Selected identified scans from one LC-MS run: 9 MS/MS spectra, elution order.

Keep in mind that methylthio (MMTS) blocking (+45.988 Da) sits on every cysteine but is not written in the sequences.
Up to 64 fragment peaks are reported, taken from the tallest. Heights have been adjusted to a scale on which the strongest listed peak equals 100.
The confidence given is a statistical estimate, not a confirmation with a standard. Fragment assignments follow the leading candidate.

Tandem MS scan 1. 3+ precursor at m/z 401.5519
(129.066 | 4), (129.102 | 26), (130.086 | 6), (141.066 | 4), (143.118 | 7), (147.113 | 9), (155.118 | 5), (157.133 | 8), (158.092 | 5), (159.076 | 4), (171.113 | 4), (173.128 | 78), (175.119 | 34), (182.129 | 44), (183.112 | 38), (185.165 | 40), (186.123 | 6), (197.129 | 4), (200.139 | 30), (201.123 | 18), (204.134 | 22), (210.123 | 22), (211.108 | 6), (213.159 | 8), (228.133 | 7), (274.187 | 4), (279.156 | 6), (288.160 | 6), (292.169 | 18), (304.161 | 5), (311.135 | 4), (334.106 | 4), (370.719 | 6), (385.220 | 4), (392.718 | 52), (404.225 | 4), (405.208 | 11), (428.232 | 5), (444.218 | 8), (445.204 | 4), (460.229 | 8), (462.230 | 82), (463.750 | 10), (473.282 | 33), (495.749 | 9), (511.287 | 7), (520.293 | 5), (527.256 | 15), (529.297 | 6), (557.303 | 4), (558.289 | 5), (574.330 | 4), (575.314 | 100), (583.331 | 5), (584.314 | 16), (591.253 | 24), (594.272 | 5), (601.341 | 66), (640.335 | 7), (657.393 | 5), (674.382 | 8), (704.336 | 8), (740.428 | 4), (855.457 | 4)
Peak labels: 147.11 -> y(1), 204.13 -> y(2), 529.30 -> y(5), 657.39 -> y(6), 460.23 -> y(8)^2, 495.75 -> y(9)^2, 213.16 -> b(2), 129.10 -> y(1)-H2O, 130.09 -> y(1)-NH3, 186.12 -> y(2)-H2O, 511.29 -> y(5)-H2O, 740.43 -> y(7)-CH4SO, 855.46 -> y(8)-CH4SO, 428.23 -> y(8)-CH4SO^2, 463.75 -> y(9)-CH4SO^2, 185.17 -> a(2)
Candidate peptides: {"VLADM(ox)KEPVGK": "high, 90%"}
Another precursor seems to contribute: QVLGTER/2 at m/z 401.72, with 175.12 -> y(1), 228.13 -> b(2), 304.16 -> y(2), 405.21 -> y(3), 462.23 -> y(4), 575.31 -> y(5), 674.38 -> y(6)

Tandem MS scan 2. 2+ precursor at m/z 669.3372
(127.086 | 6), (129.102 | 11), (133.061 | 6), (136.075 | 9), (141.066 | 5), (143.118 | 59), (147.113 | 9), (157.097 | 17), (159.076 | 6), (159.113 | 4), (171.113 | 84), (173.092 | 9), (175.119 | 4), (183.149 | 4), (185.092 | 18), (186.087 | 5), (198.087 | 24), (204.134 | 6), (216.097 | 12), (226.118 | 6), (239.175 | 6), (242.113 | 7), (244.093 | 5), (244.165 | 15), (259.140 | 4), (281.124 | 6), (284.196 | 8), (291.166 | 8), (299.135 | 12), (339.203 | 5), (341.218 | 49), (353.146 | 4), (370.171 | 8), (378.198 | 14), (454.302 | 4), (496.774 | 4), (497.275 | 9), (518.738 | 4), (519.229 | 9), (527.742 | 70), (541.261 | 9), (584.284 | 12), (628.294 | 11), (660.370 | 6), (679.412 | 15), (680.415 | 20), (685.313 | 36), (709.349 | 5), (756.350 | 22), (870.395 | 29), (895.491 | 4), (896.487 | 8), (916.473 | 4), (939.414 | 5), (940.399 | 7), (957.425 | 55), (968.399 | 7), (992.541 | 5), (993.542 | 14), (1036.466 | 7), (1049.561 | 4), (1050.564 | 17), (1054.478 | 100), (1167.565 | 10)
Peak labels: 147.11 -> y(1), 204.13 -> y(2), 291.17 -> y(3), 378.20 -> y(4), 541.26 -> y(5), 628.29 -> y(6), 685.31 -> y(7), 756.35 -> y(8), 870.40 -> y(9), 957.43 -> y(10), 1054.48 -> y(11), 527.74 -> y(11)^2, 1167.57 -> y(12), 584.28 -> y(12)^2, 171.11 -> b(2), 284.20 -> b(3), 129.10 -> y(1)-H2O, 939.41 -> y(10)-H2O, 940.40 -> y(10)-NH3, 1036.47 -> y(11)-H2O, 518.74 -> y(11)-H2O^2, 519.23 -> y(11)-NH3^2, 143.12 -> a(2), 157.10 -> internal PS-CO, 185.09 -> internal PS, 186.09 -> internal NA, 198.09 -> internal AGS-H2O, 216.10 -> internal AGS, 281.12 -> internal PSN-H2O, 299.14 -> internal PSN, 370.17 -> internal PSNA, 136.08 -> imm Y
Candidate peptides: {"AVLPSNAGSYSSGK": "very high, 99%"}

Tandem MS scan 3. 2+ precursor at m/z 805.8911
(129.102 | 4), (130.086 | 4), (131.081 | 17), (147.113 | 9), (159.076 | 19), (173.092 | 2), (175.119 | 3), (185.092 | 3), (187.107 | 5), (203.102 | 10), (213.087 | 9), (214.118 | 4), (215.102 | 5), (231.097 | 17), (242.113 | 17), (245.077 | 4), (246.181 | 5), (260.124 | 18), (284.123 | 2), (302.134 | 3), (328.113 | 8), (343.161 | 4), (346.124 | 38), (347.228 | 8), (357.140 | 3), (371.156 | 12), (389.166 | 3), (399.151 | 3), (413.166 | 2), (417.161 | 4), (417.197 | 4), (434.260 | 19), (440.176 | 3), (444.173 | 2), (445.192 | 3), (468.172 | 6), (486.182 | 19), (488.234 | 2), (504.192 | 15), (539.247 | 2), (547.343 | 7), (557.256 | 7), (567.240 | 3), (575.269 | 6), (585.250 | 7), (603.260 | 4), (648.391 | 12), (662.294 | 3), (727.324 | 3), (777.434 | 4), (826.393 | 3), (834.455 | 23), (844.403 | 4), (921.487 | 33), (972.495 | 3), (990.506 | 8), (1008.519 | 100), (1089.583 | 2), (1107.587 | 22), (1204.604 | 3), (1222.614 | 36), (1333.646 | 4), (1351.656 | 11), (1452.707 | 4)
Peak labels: 147.11 -> y(1), 246.18 -> y(2), 347.23 -> y(3), 434.26 -> y(4), 547.34 -> y(5), 648.39 -> y(6), 777.43 -> y(7), 834.46 -> y(8), 921.49 -> y(9), 1008.52 -> y(10), 1107.59 -> y(11), 1222.61 -> y(12), 1351.66 -> y(13), 1452.71 -> y(14), 159.08 -> b(2), 260.12 -> b(3), 389.17 -> b(4), 504.19 -> b(5), 603.26 -> b(6), 129.10 -> y(1)-H2O, 130.09 -> y(1)-NH3, 990.51 -> y(10)-H2O, 1089.58 -> y(11)-H2O, 1204.60 -> y(12)-H2O, 1333.65 -> y(13)-H2O, 242.11 -> b(3)-H2O, 371.16 -> b(4)-H2O, 486.18 -> b(5)-H2O, 585.25 -> b(6)-H2O, 131.08 -> a(2), 575.27 -> a(6), 173.09 -> internal AT, 187.11 -> internal VS, 203.10 -> internal TE-CO, 213.09 -> internal TE-H2O, 215.10 -> internal DV, 231.10 -> internal TE, 245.08 -> internal ED, 284.12 -> internal ATE-H2O, 302.13 -> internal ATE, 328.11 -> internal TED-H2O, 346.12 -> internal TED, 417.16 -> internal ATED, 445.19 -> internal TEDV
Candidate peptides: {"SATEDVSSGETLSTVK": "very high, 99%"}

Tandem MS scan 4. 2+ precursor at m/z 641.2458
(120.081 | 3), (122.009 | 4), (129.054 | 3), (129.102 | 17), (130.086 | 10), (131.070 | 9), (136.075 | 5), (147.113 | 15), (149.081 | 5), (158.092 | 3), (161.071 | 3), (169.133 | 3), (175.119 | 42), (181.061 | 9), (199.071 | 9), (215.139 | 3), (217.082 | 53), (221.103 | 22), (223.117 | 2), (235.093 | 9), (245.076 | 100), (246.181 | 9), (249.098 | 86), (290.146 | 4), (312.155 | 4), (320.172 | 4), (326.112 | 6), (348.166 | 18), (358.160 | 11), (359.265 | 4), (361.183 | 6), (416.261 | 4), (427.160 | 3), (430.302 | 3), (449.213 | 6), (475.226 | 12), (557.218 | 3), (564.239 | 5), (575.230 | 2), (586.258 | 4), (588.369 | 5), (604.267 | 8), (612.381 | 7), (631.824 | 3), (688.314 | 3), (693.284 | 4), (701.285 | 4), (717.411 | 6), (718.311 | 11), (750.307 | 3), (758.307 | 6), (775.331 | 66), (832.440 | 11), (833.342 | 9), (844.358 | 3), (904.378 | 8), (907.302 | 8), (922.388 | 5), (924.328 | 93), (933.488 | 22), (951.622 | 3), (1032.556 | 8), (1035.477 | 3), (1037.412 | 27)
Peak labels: 175.12 -> y(1), 290.15 -> y(2), 361.18 -> y(3), 475.23 -> y(4), 604.27 -> y(5), 718.31 -> y(6), 775.33 -> y(7), 924.33 -> y(8), 1037.41 -> y(9), 245.08 -> b(2), 358.16 -> b(3), 158.09 -> y(1)-NH3, 586.26 -> y(5)-H2O, 701.29 -> y(6)-NH3, 758.31 -> y(7)-NH3, 907.30 -> y(8)-NH3, 217.08 -> a(2)
Candidate peptides: {"DELCGNENADR": "very high, 99%"}

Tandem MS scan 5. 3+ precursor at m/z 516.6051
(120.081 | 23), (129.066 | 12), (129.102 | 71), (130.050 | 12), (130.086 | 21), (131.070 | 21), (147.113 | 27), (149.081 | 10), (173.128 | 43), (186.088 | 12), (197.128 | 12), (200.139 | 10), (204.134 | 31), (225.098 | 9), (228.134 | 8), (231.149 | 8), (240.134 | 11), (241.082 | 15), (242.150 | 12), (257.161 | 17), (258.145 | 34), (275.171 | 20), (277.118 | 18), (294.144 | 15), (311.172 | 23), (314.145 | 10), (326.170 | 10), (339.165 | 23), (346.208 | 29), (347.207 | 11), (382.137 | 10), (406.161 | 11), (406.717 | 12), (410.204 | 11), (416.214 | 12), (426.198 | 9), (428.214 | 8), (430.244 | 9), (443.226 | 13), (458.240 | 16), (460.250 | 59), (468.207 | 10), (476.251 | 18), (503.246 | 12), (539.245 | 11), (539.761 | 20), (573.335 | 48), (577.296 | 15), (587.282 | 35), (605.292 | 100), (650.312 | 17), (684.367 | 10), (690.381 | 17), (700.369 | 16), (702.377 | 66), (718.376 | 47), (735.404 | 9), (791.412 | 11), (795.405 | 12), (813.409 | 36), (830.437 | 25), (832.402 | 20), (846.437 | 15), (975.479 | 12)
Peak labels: 147.11 -> y(1), 275.17 -> y(2), 346.21 -> y(3), 460.25 -> y(4), 573.34 -> y(5), 702.38 -> y(6), 830.44 -> y(7), 200.14 -> b(2), 347.21 -> b(3), 476.25 -> b(4), 605.29 -> b(5), 718.38 -> b(6), 846.44 -> b(7), 975.48 -> b(8), 129.10 -> y(1)-H2O, 130.09 -> y(1)-NH3, 257.16 -> y(2)-H2O, 258.15 -> y(2)-NH3, 443.23 -> y(4)-NH3, 684.37 -> y(6)-H2O, 813.41 -> y(7)-NH3, 406.72 -> y(7)-H2O^2, 458.24 -> b(4)-H2O, 587.28 -> b(5)-H2O, 294.14 -> b(5)-H2O^2, 700.37 -> b(6)-H2O, 577.30 -> a(5), 690.38 -> a(6), 186.09 -> internal NA, 228.13 -> internal IN, 242.15 -> internal LQ, 277.12 -> internal FE, 314.15 -> internal NAQ, 406.16 -> internal FEE, 428.21 -> internal EINA, 120.08 -> imm F
Candidate peptides: {"KAFEELQEINAQK": "very high, 99%"}

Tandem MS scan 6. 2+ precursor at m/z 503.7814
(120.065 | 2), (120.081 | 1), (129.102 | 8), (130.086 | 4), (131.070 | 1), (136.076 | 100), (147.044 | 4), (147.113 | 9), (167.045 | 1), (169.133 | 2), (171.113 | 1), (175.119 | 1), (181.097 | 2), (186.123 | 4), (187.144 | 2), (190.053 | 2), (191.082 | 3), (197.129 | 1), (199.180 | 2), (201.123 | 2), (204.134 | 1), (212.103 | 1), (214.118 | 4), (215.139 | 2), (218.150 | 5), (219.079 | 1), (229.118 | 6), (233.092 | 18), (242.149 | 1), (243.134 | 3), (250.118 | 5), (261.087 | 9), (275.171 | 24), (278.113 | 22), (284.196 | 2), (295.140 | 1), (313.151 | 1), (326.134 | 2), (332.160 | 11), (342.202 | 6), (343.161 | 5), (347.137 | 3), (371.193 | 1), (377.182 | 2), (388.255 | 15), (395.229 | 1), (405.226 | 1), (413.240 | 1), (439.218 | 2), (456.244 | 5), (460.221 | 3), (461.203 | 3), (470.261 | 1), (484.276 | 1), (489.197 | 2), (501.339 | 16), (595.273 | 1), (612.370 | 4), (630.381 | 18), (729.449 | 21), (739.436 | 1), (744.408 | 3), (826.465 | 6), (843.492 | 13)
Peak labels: 147.11 -> y(1), 218.15 -> y(2), 275.17 -> y(3), 388.26 -> y(4), 501.34 -> y(5), 630.38 -> y(6), 729.45 -> y(7), 843.49 -> y(8), 278.11 -> b(2), 377.18 -> b(3), 129.10 -> y(1)-H2O, 130.09 -> y(1)-NH3, 201.12 -> y(2)-NH3, 612.37 -> y(6)-H2O, 826.47 -> y(8)-NH3, 261.09 -> b(2)-NH3, 489.20 -> b(4)-NH3, 250.12 -> a(2), 171.11 -> internal IG, 186.12 -> internal NV-CO, 214.12 -> internal NV, 215.14 -> internal EL-CO, 229.12 -> internal VE, 242.15 -> internal IGA, 243.13 -> internal EL, 284.20 -> internal LIG, 342.20 -> internal VEL, 343.16 -> internal NVE, 413.24 -> internal ELIG, 456.24 -> internal NVEL, 136.08 -> imm Y
Candidate peptides: {"YNVELIGAK": "very high, 99%"}

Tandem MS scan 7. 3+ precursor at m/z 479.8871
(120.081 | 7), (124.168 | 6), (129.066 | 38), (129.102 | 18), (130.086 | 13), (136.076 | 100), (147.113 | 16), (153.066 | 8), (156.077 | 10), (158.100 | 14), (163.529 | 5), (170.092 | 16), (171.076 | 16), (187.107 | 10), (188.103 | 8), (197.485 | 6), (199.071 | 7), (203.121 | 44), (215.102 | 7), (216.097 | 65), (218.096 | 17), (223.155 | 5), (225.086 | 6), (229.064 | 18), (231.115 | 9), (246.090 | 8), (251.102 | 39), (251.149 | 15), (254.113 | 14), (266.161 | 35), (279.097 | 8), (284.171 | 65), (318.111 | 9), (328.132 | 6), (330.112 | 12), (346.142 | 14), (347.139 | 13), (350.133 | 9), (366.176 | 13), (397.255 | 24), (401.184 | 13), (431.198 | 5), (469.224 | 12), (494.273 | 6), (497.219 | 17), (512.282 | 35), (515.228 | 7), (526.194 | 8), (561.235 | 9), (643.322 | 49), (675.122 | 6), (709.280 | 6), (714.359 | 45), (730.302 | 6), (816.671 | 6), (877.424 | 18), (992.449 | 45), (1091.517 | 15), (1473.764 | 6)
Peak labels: 147.11 -> y(1), 284.17 -> y(2), 397.26 -> y(3), 512.28 -> y(4), 643.32 -> y(5), 714.36 -> y(6), 877.42 -> y(7), 992.45 -> y(8), 1091.52 -> y(9), 216.10 -> b(2), 347.14 -> b(3), 561.24 -> b(5), 129.10 -> y(1)-H2O, 130.09 -> y(1)-NH3, 266.16 -> y(2)-H2O, 494.27 -> y(4)-H2O, 199.07 -> b(2)-NH3, 330.11 -> b(3)-NH3, 188.10 -> a(2), 187.11 -> internal VD-CO, 203.12 -> internal MV-CO, 215.10 -> internal VD, 218.10 -> internal NM-CO, 223.16 -> internal IH-CO, 231.12 -> internal MV, 246.09 -> internal NM, 251.10 -> internal DY-CO, 251.15 -> internal IH, 279.10 -> internal DY, 318.11 -> internal AMD, 346.14 -> internal MVD, 350.13 -> internal DYA, 366.18 -> internal DIH, 431.20 -> internal AMDI, 497.22 -> internal MDIH, 136.08 -> imm Y
Candidate peptides: {"TNMVDYAMDIHK": "very high, 99%"}

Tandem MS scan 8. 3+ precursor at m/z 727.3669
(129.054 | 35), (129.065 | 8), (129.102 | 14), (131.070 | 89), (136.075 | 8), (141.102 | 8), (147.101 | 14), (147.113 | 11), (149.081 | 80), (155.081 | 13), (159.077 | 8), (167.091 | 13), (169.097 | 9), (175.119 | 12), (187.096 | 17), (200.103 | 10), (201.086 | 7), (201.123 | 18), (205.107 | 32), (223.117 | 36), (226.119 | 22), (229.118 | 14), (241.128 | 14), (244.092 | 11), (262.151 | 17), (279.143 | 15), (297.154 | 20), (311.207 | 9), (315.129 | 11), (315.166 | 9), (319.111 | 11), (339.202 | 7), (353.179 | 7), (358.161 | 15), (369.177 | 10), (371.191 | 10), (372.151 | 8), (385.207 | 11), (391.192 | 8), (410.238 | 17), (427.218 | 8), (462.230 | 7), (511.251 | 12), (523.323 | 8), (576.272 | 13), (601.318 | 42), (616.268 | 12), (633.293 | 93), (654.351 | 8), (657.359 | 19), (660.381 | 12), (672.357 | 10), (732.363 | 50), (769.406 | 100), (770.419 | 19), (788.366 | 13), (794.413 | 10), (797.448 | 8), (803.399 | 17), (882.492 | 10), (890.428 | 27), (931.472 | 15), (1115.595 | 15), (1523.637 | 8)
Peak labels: 147.11 -> y(1), 601.32 -> y(5), 672.36 -> y(6), 769.41 -> y(7), 385.21 -> y(7)^2, 882.49 -> y(8), 229.12 -> b(2), 358.16 -> b(3), 788.37 -> b(7), 129.10 -> y(1)-H2O, 654.35 -> y(6)-H2O, 803.40 -> y(16)-NH3^2, 201.12 -> a(2), 369.18 -> internal PAAE, 511.25 -> internal PAAEAA
Candidate peptides: {"VEEVTETPAAEAAIPAPVEEK": "high, 90%"}

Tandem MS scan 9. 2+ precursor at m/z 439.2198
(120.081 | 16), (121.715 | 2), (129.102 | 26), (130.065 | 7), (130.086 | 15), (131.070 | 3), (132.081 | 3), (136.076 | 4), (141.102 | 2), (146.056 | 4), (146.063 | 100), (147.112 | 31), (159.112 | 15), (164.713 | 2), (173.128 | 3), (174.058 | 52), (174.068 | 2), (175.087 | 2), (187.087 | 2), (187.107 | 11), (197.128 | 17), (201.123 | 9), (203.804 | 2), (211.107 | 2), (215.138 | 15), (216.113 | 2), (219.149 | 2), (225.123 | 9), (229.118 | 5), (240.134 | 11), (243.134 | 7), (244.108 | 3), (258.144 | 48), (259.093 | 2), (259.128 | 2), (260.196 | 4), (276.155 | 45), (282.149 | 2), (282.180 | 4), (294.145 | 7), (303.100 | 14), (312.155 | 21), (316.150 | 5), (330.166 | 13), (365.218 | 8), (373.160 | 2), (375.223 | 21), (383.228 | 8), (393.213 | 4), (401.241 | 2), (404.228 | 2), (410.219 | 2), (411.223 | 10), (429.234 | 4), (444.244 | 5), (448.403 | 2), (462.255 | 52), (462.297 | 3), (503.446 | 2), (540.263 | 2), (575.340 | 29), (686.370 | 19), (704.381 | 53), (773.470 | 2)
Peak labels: 147.11 -> y(1), 276.16 -> y(2), 375.22 -> y(3), 462.26 -> y(4), 575.34 -> y(5), 704.38 -> y(6), 174.06 -> b(1), 303.10 -> b(2), 129.10 -> y(1)-H2O, 130.09 -> y(1)-NH3, 258.14 -> y(2)-H2O, 259.13 -> y(2)-NH3, 444.24 -> y(4)-H2O, 686.37 -> y(6)-H2O, 146.06 -> a(1), 159.11 -> internal SV-CO, 173.13 -> internal LS-CO, 187.11 -> internal SV, 201.12 -> internal LS, 211.11 -> internal VE-H2O, 215.14 -> internal EL-CO, 225.12 -> internal EL-H2O, 229.12 -> internal VE, 243.13 -> internal EL, 312.16 -> internal ELS-H2O, 316.15 -> internal SVE, 330.17 -> internal ELS, 429.23 -> internal ELSV
Candidate peptides: {"(ac)-MELSVEK": "very high, 99%"}

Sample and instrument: Sample from Marchantia polymorpha. enzyme=trypsin. The mass spectrometer used was Orbitrap Exploris 480, with HCD as the fragmentation method.